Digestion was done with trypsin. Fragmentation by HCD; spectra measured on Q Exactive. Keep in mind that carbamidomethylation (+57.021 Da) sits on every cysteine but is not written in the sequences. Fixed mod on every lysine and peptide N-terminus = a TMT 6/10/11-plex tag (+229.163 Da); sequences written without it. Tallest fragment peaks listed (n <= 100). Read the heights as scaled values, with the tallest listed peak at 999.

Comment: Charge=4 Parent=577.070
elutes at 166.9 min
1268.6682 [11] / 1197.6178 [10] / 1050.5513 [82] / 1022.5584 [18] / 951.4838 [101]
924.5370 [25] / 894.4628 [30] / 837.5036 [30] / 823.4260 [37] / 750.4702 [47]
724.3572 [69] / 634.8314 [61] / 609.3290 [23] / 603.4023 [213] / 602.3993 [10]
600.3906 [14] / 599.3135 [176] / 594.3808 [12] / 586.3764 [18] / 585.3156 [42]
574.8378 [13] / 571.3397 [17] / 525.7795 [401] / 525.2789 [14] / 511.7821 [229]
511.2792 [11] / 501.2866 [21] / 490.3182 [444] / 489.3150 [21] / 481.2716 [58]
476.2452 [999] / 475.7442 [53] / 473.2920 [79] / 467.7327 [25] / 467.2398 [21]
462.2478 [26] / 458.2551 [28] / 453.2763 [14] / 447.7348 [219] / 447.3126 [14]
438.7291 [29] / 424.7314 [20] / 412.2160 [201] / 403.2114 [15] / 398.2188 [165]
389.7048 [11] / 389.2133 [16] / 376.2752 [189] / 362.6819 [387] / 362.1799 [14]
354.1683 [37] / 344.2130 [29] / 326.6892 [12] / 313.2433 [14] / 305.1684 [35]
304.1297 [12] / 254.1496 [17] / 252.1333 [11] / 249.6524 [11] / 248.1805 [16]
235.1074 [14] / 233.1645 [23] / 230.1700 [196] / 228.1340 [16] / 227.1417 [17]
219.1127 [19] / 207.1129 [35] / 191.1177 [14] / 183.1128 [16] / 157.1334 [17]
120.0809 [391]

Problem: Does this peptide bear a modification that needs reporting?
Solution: No, none to report.

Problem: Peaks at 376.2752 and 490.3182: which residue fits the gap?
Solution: They sit 114.0430 apart, and that matches asparagine (N) (residue mass 114.0429).

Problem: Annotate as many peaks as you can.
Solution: 376.2752 y1 +K | 490.3182 y2 +N | 603.4023 y3 +L | 750.4702 y4 +F | 837.5036 y5 +S | 924.5370 y6 +S | 344.2130 b1 +N | 481.2716 b2 +H | 609.3290 b3 +Q | 305.1684 b3²⁺ | 724.3572 b4 +D | 362.6819 b4²⁺ | 823.4260 b5 +V | 412.2160 b5²⁺ | 894.4628 b6 +A | 447.7348 b6²⁺ | 951.4838 b7 +G | 476.2452 b7²⁺ | 1050.5513 b8 +V | 525.7795 b8²⁺ | 1197.6178 b9 +F | 599.3135 b9²⁺ | 1268.6682 b10 +A | 634.8314 b10²⁺ | 473.2920 y2-NH3 | 586.3764 y3-NH3 | 354.1683 b4-NH3²⁺ | 403.2114 b5-H2O²⁺ | 438.7291 b6-H2O²⁺ | 467.2398 b7-H2O²⁺ | 467.7327 b7-NH3²⁺ | 453.2763 a2 | 1022.5584 a8 | 191.1177 int. FA-CO | 207.1129 int. SF-CO | 219.1127 int. FA | 228.1340 int. LN | 235.1074 int. SF | 120.0809 immonium F | 230.1700 intact tag

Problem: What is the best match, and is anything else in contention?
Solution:
1. NHQDVAGVFALSSFLNK (confidence 99%)

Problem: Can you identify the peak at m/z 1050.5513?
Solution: That's b8 at m/z 1050.5513, in other words the first 8 residues (NHQDVAGV), charge 1+.